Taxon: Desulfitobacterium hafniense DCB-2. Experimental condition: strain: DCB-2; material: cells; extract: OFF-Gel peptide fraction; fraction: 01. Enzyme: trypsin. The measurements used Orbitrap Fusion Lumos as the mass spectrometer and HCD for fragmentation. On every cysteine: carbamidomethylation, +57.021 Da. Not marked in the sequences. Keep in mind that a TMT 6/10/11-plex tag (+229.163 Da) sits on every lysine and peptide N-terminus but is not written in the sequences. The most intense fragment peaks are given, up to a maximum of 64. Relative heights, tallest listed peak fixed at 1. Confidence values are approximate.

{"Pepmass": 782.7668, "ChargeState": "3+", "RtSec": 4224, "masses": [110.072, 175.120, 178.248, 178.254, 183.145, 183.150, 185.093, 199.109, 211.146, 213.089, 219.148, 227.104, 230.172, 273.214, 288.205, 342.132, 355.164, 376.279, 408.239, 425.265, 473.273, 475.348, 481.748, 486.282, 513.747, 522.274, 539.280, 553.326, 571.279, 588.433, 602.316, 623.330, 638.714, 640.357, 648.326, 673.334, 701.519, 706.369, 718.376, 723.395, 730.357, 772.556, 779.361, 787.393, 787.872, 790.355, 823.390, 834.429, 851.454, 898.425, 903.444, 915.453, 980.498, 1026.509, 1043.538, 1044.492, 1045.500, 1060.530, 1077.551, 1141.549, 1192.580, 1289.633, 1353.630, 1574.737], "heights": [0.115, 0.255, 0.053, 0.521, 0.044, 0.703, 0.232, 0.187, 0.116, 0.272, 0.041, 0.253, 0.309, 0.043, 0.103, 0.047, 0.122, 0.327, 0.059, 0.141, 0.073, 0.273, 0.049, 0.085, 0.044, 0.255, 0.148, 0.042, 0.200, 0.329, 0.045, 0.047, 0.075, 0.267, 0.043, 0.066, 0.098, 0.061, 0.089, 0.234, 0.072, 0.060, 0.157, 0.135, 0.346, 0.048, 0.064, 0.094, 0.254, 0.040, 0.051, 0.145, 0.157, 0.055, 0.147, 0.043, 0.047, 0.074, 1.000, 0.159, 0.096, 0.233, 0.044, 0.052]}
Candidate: VREEGQDTSNNDAIIVK, probability 99%
Modifications: only the fixed ones
Elemental formula: C93[13C]8H170N26[15N]2O35
Calculated monoisotopic mass: 2345.2592 Da
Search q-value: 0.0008
Organism: Desulfitobacterium hafniense
Residues whose order the peaks leave open: V1-D7, T8-N10
Peak assignments:
| m/z | ion |
|---|---|
| 230.17 | intact tag |
| 376.28 | y1 |
| 475.35 | y2 |
| 522.27 | b7²⁺ |
| 588.43 | y3 |
| 673.33 | b10²⁺ |
| 701.52 | y4 |
| 730.36 | b11²⁺ |
| 772.56 | y5 |
| 779.36 | b12-NH3²⁺ |
| 787.87 | b12²⁺ |
| 823.39 | b13²⁺ |
| 1026.51 | b7-NH3 |
| 1043.54 | b7 |
| 1574.74 | b12 |